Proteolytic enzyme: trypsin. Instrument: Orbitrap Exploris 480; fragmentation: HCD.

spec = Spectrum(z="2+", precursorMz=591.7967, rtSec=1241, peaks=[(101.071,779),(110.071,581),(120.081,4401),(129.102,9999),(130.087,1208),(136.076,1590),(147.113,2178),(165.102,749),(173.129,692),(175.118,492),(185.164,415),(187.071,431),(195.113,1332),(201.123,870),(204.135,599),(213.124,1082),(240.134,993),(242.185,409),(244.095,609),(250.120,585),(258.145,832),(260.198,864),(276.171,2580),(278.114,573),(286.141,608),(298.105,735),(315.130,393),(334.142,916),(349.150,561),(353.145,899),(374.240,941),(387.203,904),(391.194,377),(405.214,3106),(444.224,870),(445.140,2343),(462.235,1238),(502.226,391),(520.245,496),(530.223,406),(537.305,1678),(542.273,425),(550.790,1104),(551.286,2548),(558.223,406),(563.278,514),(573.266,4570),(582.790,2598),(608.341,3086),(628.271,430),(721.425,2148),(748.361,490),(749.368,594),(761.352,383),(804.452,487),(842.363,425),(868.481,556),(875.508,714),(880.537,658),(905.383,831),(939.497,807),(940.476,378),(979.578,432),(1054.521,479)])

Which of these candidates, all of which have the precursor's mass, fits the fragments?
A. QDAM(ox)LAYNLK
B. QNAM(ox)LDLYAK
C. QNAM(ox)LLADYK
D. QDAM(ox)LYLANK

QDAM(ox)LAYNLK, labeled A.

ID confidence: high, 99%
Assignments:
a1 101.071
y1-18 129.102
y1-17 130.087
Imm-Y 136.076
y1 147.113
y2-18 242.185
b2 244.095
y2 260.198
b3-17 298.105
b3 315.130
int. AYN 349.150
y3 374.240
b4-17 445.140
int. LAYN 462.235
y4 537.305
b5-17 558.223
prec-18^2 582.790
y5 608.341
b6-18 628.271
y6 721.425
b8-18 905.383
y8 939.497
y9 1054.521